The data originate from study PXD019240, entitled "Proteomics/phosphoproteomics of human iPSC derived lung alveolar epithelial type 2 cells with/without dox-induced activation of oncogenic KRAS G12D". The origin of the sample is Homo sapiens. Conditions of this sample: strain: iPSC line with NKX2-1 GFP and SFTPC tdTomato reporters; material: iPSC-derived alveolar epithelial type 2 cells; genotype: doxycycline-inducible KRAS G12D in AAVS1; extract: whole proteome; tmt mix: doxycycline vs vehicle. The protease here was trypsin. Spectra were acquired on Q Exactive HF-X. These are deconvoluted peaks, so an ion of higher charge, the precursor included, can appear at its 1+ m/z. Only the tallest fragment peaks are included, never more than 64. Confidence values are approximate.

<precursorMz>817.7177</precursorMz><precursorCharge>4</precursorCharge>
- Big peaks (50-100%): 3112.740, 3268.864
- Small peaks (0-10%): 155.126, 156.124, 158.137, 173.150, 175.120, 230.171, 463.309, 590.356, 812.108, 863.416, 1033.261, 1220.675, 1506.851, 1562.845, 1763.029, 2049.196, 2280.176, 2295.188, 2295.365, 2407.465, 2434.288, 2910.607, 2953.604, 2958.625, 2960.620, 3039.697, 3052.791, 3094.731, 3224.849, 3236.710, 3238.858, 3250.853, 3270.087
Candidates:
1. SEC[+57.0215]K[+229.1629]EK[+229.1629]PSK[+229.1629]PTEK[+229.1629]TEESK[+229.1629] (prob. 0.90)
Mass error: +0.3 ppm
Matched intensity: 8%
Backbone bonds with an ion: 5 of 17
Source protein: Calpastatin (CAST, P20810)
Location: 379-396
Neutral mass: 3266.842 Da
Order not shown by the fragments: S1-E5, P7-K9, P10-E12, K13-E16, S17-K18
Peak annotations:
230.17	cleaved tag
463.31	y2
590.36	y6²⁺
863.42	b5
1220.68	b6
1506.85	y9